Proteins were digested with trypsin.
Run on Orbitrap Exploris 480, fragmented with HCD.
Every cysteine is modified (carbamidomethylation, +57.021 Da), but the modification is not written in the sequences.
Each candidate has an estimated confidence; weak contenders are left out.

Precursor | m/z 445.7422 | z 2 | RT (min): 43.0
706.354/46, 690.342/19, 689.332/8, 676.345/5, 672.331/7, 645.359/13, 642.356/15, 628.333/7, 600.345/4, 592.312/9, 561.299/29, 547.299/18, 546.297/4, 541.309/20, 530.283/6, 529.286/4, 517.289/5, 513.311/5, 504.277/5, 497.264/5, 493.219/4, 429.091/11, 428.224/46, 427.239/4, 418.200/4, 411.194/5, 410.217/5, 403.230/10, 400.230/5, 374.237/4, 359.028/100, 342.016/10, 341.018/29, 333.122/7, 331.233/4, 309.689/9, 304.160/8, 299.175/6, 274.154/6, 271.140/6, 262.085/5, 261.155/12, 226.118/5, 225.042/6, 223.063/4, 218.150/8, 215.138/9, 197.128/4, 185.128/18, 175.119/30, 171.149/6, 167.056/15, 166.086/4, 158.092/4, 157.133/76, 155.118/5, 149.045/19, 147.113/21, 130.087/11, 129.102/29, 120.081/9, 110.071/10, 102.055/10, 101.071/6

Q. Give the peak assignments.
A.
147.113	y1
261.155	y2
374.237	y3
592.312	y5
706.354	y6
185.128	b2
129.102	y1-H2O
130.087	y1-NH3
642.356	y6-CH4SO
689.332	y6-NH3
157.133	a2
333.122	internal NM[Oxidation]A

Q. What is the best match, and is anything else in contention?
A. ALNM[Oxidation]AINK
Est. probability: 90%
Runners-up: none
Probably co-isolated: RKFDVEGTVER (3+, m/z 445.91): y1 175.119, y2 304.160, y3 403.230, y4 504.277, b4 547.299, y5 561.299, y6 690.342